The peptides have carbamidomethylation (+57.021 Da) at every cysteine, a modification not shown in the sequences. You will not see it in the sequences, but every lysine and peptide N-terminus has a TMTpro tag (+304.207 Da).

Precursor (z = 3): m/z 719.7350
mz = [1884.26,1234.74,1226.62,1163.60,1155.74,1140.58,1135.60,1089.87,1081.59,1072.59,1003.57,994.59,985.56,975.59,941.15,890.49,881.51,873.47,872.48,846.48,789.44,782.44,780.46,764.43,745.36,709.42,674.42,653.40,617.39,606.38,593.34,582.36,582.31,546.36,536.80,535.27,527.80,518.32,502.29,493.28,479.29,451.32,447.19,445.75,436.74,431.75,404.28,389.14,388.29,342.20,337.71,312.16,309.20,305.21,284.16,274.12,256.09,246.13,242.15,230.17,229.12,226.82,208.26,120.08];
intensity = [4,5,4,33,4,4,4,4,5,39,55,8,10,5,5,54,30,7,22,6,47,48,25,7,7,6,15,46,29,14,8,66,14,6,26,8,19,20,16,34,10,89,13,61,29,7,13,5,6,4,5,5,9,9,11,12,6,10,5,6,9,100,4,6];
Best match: VNVGDTLCIVEAMK (0.99)
PTMs: only the fixed ones; Elemental formula: C81[13C]14H163N19[15N]4O28S2; Intensity explained: 54%; Neutral mass: 2156.183 Da; Order not fixed by the main ion series: none
Peak annotations:
- y1, 451.32
- y2, 582.36
- b7, 1003.57
- b6, 890.49
- y4, 782.44
- b5, 789.44
- y3, 653.40
- b8, 1163.60
- y5, 881.51
- b3, 617.39
- b6-H2O, 872.48
- b2, 518.32
- b4, 674.42
- b1, 404.28
- int(LC), 274.12
- b7-H2O, 985.56
- int(LC-CO), 246.13
- cleaved tag, 305.21
- int(VE), 229.12
- y6, 994.59
- y4-H2O, 764.43
- b6-NH3, 873.47
- a8, 1135.60
- int(IVE), 342.20

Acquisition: Proteins were proteolysed with trypsin. Which instrument? Orbitrap Fusion Lumos.